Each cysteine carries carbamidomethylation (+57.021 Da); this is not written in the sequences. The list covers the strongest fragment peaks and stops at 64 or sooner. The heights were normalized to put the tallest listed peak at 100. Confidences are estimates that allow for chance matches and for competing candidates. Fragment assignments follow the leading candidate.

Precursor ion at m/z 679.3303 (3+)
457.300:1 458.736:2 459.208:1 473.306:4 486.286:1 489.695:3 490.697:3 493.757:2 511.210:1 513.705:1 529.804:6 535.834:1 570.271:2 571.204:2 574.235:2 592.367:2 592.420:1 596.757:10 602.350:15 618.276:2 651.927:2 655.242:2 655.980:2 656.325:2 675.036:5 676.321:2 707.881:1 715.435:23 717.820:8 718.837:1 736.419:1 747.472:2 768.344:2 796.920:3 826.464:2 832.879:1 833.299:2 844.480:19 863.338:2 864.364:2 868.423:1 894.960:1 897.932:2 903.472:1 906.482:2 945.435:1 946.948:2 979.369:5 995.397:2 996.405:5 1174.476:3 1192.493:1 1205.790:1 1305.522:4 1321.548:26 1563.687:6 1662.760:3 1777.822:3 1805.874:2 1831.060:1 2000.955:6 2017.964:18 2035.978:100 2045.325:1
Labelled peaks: 459.208 = internal-DK[hydroxyisobutyryl]E | 473.306 = y(4) | 489.695 = b(7)++ | 529.804 = y(8)++ | 596.757 = b(8)++ | 602.350 = y(5) | 715.435 = y(6) | 717.820 = b(10)++ | 826.464 = y(7)-H2O | 844.480 = y(7) | 863.338 = b(6) | 945.435 = b(14)++ | 1174.476 = b(8)-H2O | 1192.493 = b(8) | 1321.548 = b(9) | 1563.687 = b(11) | 1662.760 = b(12) | 2035.978 = p
Putative IDs:
1. FYHDWNDK[hydroxyisobutyryl]EIEVLNK (0.90)
Modifications: hydroxyisobutyrylation on K8
Calculated mass: 2034.9687 Da
Share of listed intensity explained: 68%
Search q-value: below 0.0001
Source protein: Obg-like ATPase 1 (Ola1, Q9CZ30)
Location: 202-216
Precursor neutral mass: 2034.969 Da
Order not shown by the fragments: F1-N6, L13-N14

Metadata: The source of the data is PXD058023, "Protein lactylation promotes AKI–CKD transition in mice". The biological source of the sample is Mus musculus. Recorded for this sample: material: kidney. The protein sample was treated with trypsin for digestion. The measurements were made on timsTOF Pro. Charge deconvolution was applied to those fragments whose charge was readable.